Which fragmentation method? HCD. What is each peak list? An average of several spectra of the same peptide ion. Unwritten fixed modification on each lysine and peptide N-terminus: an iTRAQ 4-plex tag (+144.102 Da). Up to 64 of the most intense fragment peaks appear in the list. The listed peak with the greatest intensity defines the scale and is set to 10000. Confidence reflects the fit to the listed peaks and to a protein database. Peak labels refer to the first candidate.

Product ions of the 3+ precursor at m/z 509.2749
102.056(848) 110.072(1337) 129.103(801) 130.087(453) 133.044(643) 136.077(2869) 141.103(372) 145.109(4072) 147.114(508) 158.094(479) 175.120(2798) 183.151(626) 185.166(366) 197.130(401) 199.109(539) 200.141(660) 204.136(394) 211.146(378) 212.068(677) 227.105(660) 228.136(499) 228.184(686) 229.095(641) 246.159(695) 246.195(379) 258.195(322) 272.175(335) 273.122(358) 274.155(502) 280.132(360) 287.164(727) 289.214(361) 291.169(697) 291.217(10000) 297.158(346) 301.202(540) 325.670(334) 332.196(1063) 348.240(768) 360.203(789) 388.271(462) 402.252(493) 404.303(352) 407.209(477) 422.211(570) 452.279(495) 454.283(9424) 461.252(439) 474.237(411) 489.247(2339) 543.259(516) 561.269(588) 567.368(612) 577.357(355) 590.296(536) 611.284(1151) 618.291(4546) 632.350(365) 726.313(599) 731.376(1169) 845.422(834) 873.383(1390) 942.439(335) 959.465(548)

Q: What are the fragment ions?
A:
y1+ +K: 291.22
y2+ +Y: 454.28
y3+ +I: 567.37
b1+ +T: 246.16
b2+ +N: 360.20
b3+ +E: 489.25
b4+ +E: 618.29
b5+ +I: 731.38
b6+ +N: 845.42
b7+ +N: 959.47
b7-NH3+: 942.44
a3+: 461.25
a4+: 590.30
internal-IN-CO: 200.14
internal-IN: 228.14
internal-NN: 229.10
immonium E: 102.06
immonium Y: 136.08
intact tag: 145.11

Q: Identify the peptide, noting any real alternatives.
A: TNEEINNIYK
ID confidence: firm, 99%

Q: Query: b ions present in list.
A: b1, b2, b3, b4, b5, b6 and b7.

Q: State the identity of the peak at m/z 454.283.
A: m/z 454.283: y2+, the last 2 residues (YK), charge 1+.